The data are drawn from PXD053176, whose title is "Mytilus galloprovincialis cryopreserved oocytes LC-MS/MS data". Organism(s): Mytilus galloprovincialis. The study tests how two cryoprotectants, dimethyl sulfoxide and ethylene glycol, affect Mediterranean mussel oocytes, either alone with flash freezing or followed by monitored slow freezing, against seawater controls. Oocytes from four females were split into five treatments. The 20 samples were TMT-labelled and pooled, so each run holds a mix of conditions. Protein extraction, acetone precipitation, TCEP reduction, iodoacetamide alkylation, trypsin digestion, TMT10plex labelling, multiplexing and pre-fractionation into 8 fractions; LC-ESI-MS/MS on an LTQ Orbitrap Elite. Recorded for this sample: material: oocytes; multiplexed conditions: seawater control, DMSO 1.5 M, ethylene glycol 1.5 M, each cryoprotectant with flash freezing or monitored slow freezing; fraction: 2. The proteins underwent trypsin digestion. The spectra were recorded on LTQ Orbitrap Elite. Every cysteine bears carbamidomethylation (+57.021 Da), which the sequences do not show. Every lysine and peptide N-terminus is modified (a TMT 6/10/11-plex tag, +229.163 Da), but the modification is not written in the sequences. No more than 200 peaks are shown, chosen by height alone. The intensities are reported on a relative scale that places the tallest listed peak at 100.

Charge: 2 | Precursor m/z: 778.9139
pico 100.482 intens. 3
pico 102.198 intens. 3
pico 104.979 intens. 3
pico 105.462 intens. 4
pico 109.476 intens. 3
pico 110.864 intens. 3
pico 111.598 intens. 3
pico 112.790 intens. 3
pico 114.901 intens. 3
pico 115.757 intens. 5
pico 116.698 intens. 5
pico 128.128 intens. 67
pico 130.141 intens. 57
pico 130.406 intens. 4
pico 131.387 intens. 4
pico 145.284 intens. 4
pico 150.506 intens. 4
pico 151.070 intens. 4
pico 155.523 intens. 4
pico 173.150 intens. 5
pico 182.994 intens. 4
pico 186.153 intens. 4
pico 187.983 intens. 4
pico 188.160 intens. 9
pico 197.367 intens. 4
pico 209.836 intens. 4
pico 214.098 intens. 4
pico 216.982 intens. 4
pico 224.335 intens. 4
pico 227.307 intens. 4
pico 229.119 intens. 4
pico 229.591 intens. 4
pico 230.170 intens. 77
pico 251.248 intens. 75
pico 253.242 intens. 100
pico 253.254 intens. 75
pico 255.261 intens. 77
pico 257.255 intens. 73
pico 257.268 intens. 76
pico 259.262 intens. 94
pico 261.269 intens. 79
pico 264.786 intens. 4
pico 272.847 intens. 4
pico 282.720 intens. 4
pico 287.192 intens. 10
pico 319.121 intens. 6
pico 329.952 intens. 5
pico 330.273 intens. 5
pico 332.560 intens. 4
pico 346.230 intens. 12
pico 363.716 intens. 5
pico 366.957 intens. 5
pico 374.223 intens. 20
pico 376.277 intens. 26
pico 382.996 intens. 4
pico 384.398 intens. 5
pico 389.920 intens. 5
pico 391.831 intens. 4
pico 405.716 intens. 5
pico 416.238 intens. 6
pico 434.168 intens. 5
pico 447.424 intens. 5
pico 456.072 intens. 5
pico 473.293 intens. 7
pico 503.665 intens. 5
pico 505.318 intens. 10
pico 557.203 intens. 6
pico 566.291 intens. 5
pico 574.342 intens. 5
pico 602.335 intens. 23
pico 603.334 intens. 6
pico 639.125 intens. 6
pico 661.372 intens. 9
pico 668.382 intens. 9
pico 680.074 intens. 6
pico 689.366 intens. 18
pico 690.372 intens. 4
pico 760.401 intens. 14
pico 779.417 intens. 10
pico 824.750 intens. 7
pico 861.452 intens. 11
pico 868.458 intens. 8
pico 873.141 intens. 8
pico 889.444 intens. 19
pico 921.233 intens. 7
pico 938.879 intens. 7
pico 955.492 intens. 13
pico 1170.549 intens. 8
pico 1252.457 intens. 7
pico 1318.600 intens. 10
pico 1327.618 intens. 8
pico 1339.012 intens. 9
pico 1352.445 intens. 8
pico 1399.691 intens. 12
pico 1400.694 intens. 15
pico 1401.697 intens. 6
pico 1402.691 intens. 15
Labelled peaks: intact tag 230.17 | reporter 128.13 | reporter 130.14 | y1 376.28 | b4 602.34 | b2 374.22 | b7 889.44 | b5 689.37 | b6 760.40 | y6 955.49 | a2 346.23 | a7 861.45 | b1 287.19 | y4-H2O 779.42 | y2 505.32 | a5 661.37 | y3 668.38 | y5 868.46 | b3 473.29 | b4 13C 603.33 | a4 574.34 | b5 13C 690.37
Candidate: GSVESAEYEK
Match confidence: 0.90
Alternatives: n/a
Precursor mass error: -0.2 ppm
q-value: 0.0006
Protein match: UDP-N-acetylglucosamine-lysosomal-enzyme (MGAL_10B001303, A0A8B6FMX2)
Position in protein: 548-557
Neutral mass: 1555.813 Da
Residues whose order the peaks leave open: none